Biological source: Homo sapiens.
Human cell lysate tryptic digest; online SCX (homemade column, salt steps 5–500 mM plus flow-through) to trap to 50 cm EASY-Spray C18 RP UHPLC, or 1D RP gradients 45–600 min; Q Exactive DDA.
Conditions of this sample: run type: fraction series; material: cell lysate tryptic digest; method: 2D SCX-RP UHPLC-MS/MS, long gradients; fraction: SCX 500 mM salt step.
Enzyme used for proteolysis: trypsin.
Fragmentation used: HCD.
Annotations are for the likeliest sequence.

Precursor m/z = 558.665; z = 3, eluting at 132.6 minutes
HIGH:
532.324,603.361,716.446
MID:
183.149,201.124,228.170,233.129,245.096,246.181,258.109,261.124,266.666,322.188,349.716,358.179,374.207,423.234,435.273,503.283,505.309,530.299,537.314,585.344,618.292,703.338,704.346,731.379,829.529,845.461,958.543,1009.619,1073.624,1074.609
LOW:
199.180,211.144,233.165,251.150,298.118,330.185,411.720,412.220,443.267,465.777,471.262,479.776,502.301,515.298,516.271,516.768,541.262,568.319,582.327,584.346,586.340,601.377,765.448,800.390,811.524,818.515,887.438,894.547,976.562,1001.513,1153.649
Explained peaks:
y_2: 322.188
y_3: 435.273
y_4: 532.324
y_4^2: 266.666
y_5: 603.361
y_6: 716.446
y_7: 829.529
y_8: 976.562
y_9: 1073.624
y_9^2: 537.314
b_2: 228.170
b_5: 601.377
b_6^2: 349.716
b_7: 845.461
b_7^2: 423.234
b_8: 958.543
b_8^2: 479.776
y_4-NH3: 515.298
y_5-NH3: 586.340
y_9-CH4SO: 1009.619
y_10-NH3^2: 585.344
b_2-NH3: 211.144
b_4-NH3: 471.262
b_5-NH3: 584.346
b_8-CH4SO: 894.547
internal-PY-CO: 233.129
internal-PM[+15.9949]: 245.096
internal-PY: 261.124
internal-LPM[+15.9949]: 358.179
internal-PYL: 374.207
internal-KPYL: 502.301
internal-PYLPM[+15.9949]: 618.292
internal-PYLPM[+15.9949]I: 731.379
Assignment: VKPYLPM[+15.9949]IIAPLFR 99%
Modified residues: oxidation on M7
Matched intensity: 72%
Protein's organism: Homo sapiens
Stretches of unproven order: V1-K2, P3-L5, F13-R14